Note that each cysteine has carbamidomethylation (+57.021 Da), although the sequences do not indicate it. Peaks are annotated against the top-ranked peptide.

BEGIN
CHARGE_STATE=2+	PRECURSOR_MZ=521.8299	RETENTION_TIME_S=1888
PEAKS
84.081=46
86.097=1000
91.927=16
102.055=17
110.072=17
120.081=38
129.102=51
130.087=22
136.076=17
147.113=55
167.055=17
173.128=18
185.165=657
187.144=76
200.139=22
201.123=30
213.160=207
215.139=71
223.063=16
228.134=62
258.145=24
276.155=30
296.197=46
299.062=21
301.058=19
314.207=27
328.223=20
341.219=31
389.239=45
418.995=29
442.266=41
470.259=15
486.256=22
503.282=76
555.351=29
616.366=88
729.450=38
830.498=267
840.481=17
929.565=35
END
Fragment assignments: imm(L/I) (86.097), a2 (185.165), y7 (830.498), b2 (213.160), y5 (616.366), y4 (503.282), int(TL-CO) (187.144), int(TL) (215.139), int(LN) (228.134), y1 (147.113), y1-H2O (129.102), b3-H2O (296.197), imm(K-NH3) (84.081), y3 (389.239), int(TLLN) (442.266), y6 (729.450), y8 (929.565), int(LLN) (341.219), y2 (276.155), int(VT) (201.123), b3 (314.207), y2-H2O (258.145), y1-NH3 (130.087), int(LN-CO) (200.139), y4-NH3 (486.256), int(TLL) (328.223), int(VT-CO) (173.128), imm(E) (102.055), int(LNLE) (470.259)
Candidates, best first:
#1 IVTLLNLEK (prob. 99%)
Mods: none
Precursor error: +1.8 ppm
Share of listed intensity explained: 93%
Bonds covered: 8 of 8
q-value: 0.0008
From protein: CheW protein (Cthe_0491, A3DCQ0)
Residues: 134-142
Protein's organism: Acetivibrio thermocellus

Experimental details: The sample: organism: SEM1b microbial consortium (Ruminiclostridium thermocellum, Coprothermobacter proteolyticus, Methanothermobacter thermautotrophicus and others); material: cells from culture; medium: spruce cellulose medium; time: 13 h. Proteins were subjected to digestion with trypsin. Instrument used: Q Exactive. Fragmentation used: HCD.